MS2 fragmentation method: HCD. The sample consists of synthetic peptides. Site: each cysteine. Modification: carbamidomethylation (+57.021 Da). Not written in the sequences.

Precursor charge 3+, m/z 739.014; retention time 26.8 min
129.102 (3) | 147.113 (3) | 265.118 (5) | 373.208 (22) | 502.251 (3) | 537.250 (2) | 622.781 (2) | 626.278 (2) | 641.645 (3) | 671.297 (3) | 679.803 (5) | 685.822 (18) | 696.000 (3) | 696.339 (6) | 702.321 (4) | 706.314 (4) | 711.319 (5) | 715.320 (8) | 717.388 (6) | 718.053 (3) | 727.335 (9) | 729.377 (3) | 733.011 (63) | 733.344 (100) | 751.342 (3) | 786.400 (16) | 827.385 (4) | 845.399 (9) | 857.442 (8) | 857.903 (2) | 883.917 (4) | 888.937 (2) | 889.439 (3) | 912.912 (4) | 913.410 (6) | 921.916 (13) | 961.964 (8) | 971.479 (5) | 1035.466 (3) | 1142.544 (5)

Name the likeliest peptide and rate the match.
EYGVKHMPMGNNAGNLEPEK, probability 99%

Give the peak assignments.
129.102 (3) y1-H2O | 147.113 (3) y1 | 265.118 (5) a2 | 373.208 (22) y3 | 502.251 (3) y4 | 537.250 (2) b9++ | 622.781 (2) b11++ | 626.278 (2) n/a | 641.645 (3) y18+++ | 671.297 (3) n/a | 679.803 (5) b12++ | 685.822 (18) y13++ | 696.000 (3) y19+++ | 696.339 (6) b6-H2O | 702.321 (4) n/a | 706.314 (4) b13-H2O++ | 711.319 (5) n/a | 715.320 (8) b13++ | 717.388 (6) n/a | 718.053 (3) n/a | 727.335 (9) n/a | 729.377 (3) y6 | 733.011 (63) parent-H2O+++ | 733.344 (100) parent-NH3+++ | 751.342 (3) y14++ | 786.400 (16) y7 | 827.385 (4) b7-H2O | 845.399 (9) b7 | 857.442 (8) y8 | 857.903 (2) n/a | 883.917 (4) y16++ | 888.937 (2) n/a | 889.439 (3) n/a | 912.912 (4) b17-H2O++ | 913.410 (6) b17-NH3++ | 921.916 (13) b17++ | 961.964 (8) y18++ | 971.479 (5) y9 | 1035.466 (3) n/a | 1142.544 (5) y11